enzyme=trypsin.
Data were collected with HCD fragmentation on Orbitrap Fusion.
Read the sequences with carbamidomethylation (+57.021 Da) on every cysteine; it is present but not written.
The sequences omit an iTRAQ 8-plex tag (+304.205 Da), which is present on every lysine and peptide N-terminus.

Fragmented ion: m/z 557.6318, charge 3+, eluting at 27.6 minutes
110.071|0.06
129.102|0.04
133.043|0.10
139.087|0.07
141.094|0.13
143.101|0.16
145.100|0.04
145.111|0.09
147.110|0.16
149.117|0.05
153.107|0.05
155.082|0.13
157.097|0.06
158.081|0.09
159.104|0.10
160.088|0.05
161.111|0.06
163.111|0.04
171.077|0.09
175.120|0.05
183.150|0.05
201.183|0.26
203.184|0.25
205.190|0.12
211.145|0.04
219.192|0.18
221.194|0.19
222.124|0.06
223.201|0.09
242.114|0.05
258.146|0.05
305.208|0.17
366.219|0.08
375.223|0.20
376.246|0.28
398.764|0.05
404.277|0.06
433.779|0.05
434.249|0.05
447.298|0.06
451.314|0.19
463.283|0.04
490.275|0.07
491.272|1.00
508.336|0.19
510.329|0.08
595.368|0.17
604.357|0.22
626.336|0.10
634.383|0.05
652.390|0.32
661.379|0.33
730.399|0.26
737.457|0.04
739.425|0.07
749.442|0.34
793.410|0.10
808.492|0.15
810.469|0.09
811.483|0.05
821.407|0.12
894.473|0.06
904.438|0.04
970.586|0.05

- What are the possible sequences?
  ADIGCTPGSGK
Chance of being right: 99%
Alternative assignments: none found

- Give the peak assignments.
  - immonium C(cam), 133.04
- internal PG, 155.08
- internal PGS, 242.11
- y5-H2O++, 366.22
- y5++, 375.22
- b1, 376.25
- y1, 451.31
- a2, 463.28
- b2, 491.27
- y2, 508.34
- y3, 595.37
- b3, 604.36
- y4-H2O, 634.38
- y4, 652.39
- b4, 661.38
- y5, 749.44
- a5, 793.41
- b5, 821.41
- b6-H2O, 904.44

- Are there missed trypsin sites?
  No.

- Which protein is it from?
  Complement C3 (C3, P01025), residues 621 to 631; the same sequence is also encoded elsewhere (other genes: 2).

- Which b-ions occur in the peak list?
  b1, b2, b3, b4 and b5.

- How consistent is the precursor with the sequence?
  The expected m/z is 557.6379, making the error -10.9 ppm.